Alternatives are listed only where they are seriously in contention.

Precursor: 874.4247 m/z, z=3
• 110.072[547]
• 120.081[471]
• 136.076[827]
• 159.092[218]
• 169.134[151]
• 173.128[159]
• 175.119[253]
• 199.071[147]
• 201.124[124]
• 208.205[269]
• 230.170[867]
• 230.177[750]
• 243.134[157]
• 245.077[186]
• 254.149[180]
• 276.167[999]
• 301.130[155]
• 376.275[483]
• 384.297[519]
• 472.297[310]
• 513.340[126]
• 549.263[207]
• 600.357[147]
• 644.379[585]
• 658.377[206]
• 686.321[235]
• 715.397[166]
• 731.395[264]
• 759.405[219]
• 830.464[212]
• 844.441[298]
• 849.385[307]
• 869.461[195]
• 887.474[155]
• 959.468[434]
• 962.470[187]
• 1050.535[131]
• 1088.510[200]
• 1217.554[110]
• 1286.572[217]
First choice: (+229.16)-LEWGEDEESLELIYHGTDTR (confident, 99%)
PTMs: a TMT 6/10/11-plex tag on the N-terminus
Calculated monoisotopic mass: 2620.2496 Da
Precursor mass error: +1.0 ppm
Cleavages seen: 13 of 19
Protein: Fibronectin type III domain-containing protein 3B (FNDC3B, Q53EP0)
Location: 802-821
Protein's organism: Homo sapiens
Observed mass: 2620.252 Da
Order not fixed by the main ion series: L1-E2, S9-L12, G16-D18
Matched peaks: 175.119 (y1), 276.167 (y2), 549.263 (y5), 686.321 (y6), 849.385 (y7), 962.470 (y8), 472.297 (b2), 658.377 (b3), 715.397 (b4), 844.441 (b5), 959.468 (b6), 1088.510 (b7), 1217.554 (b8), 1286.572 (b9-H2O), 173.128 (int(SL-CO)), 201.124 (int(SL)), 243.134 (int(LE)), 245.077 (int(ED)), 301.130 (int(YH)), 110.072 (Imm-H), 136.076 (Imm-Y), 159.092 (Imm-W), 230.170 (intact tag)

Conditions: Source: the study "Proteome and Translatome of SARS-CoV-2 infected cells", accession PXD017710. The origin of the sample is Homo sapiens. Cleavage enzyme: trypsin. The instrument was Q Exactive HF, and the fragmentation method was HCD.